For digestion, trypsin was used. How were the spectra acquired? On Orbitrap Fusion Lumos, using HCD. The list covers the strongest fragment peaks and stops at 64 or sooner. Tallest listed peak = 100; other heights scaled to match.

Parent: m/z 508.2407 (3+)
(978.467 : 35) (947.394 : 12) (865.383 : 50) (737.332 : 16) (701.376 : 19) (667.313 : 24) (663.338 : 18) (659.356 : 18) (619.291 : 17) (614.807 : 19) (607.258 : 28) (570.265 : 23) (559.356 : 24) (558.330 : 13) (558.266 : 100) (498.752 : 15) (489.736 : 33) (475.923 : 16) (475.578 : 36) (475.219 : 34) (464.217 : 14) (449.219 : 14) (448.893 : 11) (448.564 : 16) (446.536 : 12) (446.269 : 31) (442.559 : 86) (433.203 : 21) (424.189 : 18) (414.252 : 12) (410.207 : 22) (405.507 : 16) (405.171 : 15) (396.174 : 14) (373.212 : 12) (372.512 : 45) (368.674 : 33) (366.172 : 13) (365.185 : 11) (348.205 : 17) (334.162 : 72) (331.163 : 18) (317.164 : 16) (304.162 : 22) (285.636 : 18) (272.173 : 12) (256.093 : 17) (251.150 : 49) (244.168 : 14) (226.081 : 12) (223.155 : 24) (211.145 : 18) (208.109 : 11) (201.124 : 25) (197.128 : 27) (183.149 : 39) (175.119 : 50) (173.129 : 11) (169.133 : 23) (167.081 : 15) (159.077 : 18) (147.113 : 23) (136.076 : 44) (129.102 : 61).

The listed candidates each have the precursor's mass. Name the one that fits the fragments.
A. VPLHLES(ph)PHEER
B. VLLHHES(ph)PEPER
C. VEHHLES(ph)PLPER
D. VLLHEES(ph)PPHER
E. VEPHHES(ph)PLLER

The answer is A. A count of matched b and y ions gives 9 for A, 2 for B, 3 for C, 2 for D and 2 for E.

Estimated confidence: confident
Ions assigned:
ion	m/z
a2	169.133
y1	175.119
b2	197.128
y4²⁺	285.636
y2	304.162
y5²⁺	334.162
int PLH	348.205
y6-H3PO4²⁺	368.674
y9³⁺	405.171
y9³⁺ iso1	405.507
y3	433.203
y11³⁺	475.219
precursor-H3PO4³⁺	475.578
y8-H3PO4²⁺	489.736
y9-H3PO4²⁺	558.266
y4	570.265
y9²⁺	607.258
y10-H3PO4²⁺	614.807
y11-H3PO4²⁺	663.338
y5	667.313
y7-H3PO4	865.383
y8-H3PO4	978.467